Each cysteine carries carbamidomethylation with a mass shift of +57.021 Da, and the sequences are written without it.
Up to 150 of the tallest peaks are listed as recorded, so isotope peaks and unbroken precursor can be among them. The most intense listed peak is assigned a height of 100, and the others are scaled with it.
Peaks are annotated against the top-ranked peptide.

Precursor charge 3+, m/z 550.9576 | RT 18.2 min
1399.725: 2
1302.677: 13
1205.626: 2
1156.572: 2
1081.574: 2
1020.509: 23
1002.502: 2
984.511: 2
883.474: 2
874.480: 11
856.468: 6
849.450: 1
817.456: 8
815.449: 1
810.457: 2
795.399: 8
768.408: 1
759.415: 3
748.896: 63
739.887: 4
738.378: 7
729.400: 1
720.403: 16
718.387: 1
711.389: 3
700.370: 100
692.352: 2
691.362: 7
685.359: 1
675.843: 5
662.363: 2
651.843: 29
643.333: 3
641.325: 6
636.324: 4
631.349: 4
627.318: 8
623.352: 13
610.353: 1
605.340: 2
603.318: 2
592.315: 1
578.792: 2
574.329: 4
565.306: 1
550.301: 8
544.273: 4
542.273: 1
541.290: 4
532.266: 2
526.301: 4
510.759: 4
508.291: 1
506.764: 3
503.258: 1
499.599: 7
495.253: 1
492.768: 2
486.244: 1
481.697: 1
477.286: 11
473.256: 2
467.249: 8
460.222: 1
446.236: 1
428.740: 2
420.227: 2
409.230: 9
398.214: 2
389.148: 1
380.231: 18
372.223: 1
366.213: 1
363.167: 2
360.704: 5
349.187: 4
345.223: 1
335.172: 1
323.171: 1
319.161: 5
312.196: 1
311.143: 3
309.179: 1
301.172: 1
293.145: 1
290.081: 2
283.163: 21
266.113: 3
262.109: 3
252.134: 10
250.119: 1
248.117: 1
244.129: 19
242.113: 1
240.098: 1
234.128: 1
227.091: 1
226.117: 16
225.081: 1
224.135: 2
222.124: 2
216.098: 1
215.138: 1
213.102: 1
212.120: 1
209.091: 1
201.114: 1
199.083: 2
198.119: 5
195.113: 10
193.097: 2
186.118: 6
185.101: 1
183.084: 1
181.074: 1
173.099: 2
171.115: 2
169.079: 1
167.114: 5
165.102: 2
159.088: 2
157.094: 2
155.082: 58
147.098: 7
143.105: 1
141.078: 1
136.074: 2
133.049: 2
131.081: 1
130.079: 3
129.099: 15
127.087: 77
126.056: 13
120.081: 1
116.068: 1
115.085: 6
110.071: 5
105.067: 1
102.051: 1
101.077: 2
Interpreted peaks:
| m/z | ion |
|---|---|
| 1205.626 | y10 |
| 603.318 | y10^2+ |
| 1302.677 | y11 |
| 651.843 | y11^2+ |
| 1399.725 | y12 |
| 700.370 | y12^2+ |
| 467.249 | y12^3+ |
| 195.113 | b2 |
| 252.134 | b3 |
| 349.187 | b4 |
| 446.236 | b5 |
| 574.329 | b6 |
| 244.129 | y2-18 |
| 643.333 | y11-17^2+ |
| 691.362 | y12-18^2+ |
| 768.408 | y14-18^2+ |
| 380.231 | internal-GPPK |
| 110.071 | imm. H |
Peptide: PPGPPKDLHHVDVDK - very weak, 30%

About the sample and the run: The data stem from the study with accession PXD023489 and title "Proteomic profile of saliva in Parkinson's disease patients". Source organism: Homo sapiens. The sample: material: saliva. The sample was digested using trypsin. The spectra were recorded on Q Exactive.